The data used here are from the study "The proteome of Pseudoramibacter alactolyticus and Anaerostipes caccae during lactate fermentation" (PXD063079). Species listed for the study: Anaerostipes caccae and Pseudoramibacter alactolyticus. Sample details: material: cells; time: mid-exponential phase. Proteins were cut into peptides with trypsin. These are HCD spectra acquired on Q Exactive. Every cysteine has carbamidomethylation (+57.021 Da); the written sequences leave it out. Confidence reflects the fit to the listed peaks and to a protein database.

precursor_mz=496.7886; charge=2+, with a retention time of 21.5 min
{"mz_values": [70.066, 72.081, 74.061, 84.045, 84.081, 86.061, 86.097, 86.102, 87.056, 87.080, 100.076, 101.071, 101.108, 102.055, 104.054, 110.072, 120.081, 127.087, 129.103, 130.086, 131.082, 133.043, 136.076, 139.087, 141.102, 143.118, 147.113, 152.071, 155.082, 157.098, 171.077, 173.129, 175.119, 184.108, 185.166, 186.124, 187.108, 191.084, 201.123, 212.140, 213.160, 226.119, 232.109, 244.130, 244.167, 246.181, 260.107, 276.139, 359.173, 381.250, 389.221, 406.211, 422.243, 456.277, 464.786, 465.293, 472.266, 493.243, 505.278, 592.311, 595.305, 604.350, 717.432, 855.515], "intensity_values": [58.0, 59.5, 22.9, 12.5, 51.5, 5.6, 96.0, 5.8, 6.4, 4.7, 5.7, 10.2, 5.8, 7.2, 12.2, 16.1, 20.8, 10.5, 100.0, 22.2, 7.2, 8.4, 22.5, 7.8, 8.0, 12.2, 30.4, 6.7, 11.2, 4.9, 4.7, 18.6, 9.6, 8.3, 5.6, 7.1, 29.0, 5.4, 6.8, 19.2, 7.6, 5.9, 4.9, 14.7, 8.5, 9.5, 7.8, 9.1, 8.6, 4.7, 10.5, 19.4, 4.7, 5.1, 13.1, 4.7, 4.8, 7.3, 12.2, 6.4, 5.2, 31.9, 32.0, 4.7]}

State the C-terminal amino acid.
Lysine (K)

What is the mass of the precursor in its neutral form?
That works out to 991.563 Da: (m/z − 1.00728) × 2.

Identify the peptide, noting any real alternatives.
M[Oxidation]KIVVCVK
Confidence in the match: confident

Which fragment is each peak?
129.103 y1-H2O, 86.097 imm L/I, 72.081 imm V, 84.081 imm K-NH3, 717.432 y6, 604.350 y5, 147.113 y1, 130.086 y1-NH3, 406.211 y3, 212.140 b2-CH4SO, 464.786 precursor-CH4SO++, 505.278 y4, 104.054 imm M, 389.221 b3, 246.181 y2, 276.139 b2, 359.173 int(VVC), 133.043 imm C(cam), 101.108 imm K